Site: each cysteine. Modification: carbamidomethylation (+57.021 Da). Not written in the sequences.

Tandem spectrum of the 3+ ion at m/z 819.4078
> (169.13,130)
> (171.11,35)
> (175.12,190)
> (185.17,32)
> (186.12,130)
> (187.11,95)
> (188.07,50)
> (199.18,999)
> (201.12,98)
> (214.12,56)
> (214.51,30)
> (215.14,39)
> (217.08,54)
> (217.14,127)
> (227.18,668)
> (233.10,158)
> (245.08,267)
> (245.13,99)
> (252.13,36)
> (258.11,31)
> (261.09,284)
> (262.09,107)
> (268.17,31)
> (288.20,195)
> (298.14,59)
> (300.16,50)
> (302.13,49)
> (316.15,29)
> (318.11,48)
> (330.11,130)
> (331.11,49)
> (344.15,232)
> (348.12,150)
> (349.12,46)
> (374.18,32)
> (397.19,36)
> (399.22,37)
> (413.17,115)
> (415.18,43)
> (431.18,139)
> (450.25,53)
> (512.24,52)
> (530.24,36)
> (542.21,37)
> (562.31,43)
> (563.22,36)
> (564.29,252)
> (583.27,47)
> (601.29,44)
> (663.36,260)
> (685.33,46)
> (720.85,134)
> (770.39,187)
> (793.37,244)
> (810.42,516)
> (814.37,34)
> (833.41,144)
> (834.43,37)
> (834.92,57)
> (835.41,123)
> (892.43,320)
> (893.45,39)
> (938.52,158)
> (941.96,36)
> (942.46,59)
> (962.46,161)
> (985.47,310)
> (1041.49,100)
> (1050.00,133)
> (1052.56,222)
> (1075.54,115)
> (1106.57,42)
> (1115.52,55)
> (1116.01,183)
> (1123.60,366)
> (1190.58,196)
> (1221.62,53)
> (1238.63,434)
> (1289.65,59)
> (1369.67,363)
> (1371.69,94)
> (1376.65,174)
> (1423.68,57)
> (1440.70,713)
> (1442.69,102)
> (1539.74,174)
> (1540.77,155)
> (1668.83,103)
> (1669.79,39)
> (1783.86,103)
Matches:
1) LLMESVDEVAMDANKFVNFQR | 90%
Mods: none
Chemical formula: C107H170N28O34S2
Precursor mass error: +5.7 ppm
Share of listed intensity explained: 73%
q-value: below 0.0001
Order not shown by the fragments: F19-Q20
Explained peaks:
* 199.18 = a2
* 1440.70 = y12
* 227.18 = b2
* 810.42 = y6
* 1238.63 = y10
* 1123.60 = y9
* 1369.67 = y11
* 892.43 = y15++
* 985.47 = y17++
* 261.09 = ME internal
* 245.08 = DE internal
* 663.36 = y5
* 564.29 = y4
* 344.15 = VDE internal
* 1052.56 = y8
* 175.12 = y1
* 770.39 = y13++
* 233.10 = ME-CO internal
* 938.52 = y7
* 348.12 = MES internal
* 431.18 = ESVD internal
* 720.85 = y12++
* 1050.00 = y18++
* 186.12 = VN-CO internal
* 330.11 = MES-H2O internal
* 217.14 = LM-CO internal
* 1668.83 = y14
* 1783.86 = y15
* 1041.49 = y18-NH3++
* 245.13 = LM internal
* 187.11 = SV internal
* 942.46 = y16++ isotope
* 298.14 = ESV-H2O internal
* 834.92 = y14++
* 1423.68 = y12-NH3
* 214.12 = VN internal
* 1115.52 = y19++
* 217.08 = ES internal
* 450.25 = y3
* 300.16 = EVA internal
* 302.13 = SVD internal
* 318.11 = AMD internal
* 685.33 = y11++
* 562.31 = y9++
* 415.18 = DEVA internal
* 1106.57 = y9-NH3
* 941.96 = y16++
* 171.11 = VA internal
* 374.18 = LME internal
* 316.15 = ESV internal
Apparently also in the isolation window: TCSVDLEGMLEDLR (2+, m/z 819.38): b2 262.09, y2 288.20, b3 349.12, y8 962.46, y9 1075.54, y10 1190.58, y11 1289.65

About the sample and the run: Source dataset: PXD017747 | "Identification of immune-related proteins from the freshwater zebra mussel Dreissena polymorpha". Source species: Dreissena polymorpha. The protein sample was treated with trypsin for digestion. The experiment used Q Exactive HF as its mass spectrometer.